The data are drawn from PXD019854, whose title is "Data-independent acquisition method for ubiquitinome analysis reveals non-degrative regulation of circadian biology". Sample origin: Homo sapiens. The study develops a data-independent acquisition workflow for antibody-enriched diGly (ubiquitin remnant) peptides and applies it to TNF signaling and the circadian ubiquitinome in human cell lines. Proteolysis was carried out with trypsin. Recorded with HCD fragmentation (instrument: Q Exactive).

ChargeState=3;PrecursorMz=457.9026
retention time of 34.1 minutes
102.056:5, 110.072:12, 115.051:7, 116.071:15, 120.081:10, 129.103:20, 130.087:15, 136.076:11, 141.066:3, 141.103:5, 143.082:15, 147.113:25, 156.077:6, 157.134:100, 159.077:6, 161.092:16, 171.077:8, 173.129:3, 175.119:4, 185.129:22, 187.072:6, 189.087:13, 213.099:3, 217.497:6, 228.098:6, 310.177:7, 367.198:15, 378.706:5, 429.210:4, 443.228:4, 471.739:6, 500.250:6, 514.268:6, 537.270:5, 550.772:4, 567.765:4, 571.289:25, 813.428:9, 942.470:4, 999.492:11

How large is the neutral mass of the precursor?
That works out to 1370.686 Da: (m/z − 1.00728) × 3.

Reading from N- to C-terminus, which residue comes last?
K, lysine.

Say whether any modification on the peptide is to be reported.
Yes. What should be reported: a diglycine remnant of ubiquitin on K7.

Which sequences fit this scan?
ALSTGEK[+114.0429]GFGYK
Confidence in the match: confident, 99%

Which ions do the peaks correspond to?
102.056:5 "immonium E", 110.072:12 "?", 115.051:7 "?", 116.071:15 "?", 120.081:10 "immonium F", 129.103:20 "y1-H2O", 130.087:15 "y1-NH3", 136.076:11 "immonium Y", 141.066:3 "TG-H2O internal", 141.103:5 "?", 143.082:15 "?", 147.113:25 "y1", 156.077:6 "?", 157.134:100 "a2", 159.077:6 "TG internal", 161.092:16 "ST-CO internal", 171.077:8 "ST-H2O internal", 173.129:3 "?", 175.119:4 "?", 185.129:22 "b2", 187.072:6 "GE internal", 189.087:13 "ST internal", 213.099:3 "?", 217.497:6 "?", 228.098:6 "?", 310.177:7 "y2", 367.198:15 "y3", 378.706:5 "?", 429.210:4 "GEK[+114.0429] internal", 443.228:4 "?", 471.739:6 "y7²⁺", 500.250:6 "y8²⁺", 514.268:6 "y4", 537.270:5 "?", 550.772:4 "y9²⁺", 567.765:4 "?", 571.289:25 "y5", 813.428:9 "y6", 942.470:4 "y7", 999.492:11 "y8"

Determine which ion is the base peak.
At m/z 157.134: a2, corresponding to the first 2 residues (AL), charge 1+, minus CO.

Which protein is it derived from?
Peptidyl-prolyl cis-trans isomerase A (PPIA, P62937), residues 38 to 49.

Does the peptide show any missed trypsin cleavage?
None present.

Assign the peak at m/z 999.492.
The signal at m/z 999.492 is annotated y8: the last 8 residues (GEKGFGYK), charge 1+.